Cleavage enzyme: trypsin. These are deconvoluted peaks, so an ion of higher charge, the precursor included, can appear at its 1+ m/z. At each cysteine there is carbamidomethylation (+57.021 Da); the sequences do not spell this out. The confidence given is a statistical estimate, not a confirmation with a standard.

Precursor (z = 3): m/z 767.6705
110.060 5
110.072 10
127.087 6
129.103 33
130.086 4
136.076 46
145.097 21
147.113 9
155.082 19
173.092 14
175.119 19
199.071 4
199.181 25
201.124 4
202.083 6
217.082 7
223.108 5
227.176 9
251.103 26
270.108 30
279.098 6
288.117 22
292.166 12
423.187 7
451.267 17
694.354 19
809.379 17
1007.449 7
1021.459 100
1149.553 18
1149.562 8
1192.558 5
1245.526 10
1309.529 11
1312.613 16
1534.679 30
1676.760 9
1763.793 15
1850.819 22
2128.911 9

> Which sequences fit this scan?
ATDYSSGGSYYKPDDQDYLR (prob. 99%)

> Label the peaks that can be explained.
Imm-Y	136.076
a2	145.097
b2-H2O	155.082
b2	173.092
y1	175.119
internal TD-H2O	199.071
internal SGG	202.083
internal TD	217.082
internal YS-CO	223.108
internal YS	251.103
b3-H2O	270.108
internal DY	279.098
b3	288.117
internal YK	292.166
y3	451.267
y5	694.354
y6	809.379
y17++	1007.449
y8	1021.459
y9	1149.553
y10	1312.613
y14	1676.760
y15	1763.793
y16	1850.819
y18	2128.911

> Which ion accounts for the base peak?
At m/z 1021.459 the ion is y8, which denotes the last 8 residues (PDDQDYLR), charge 1+.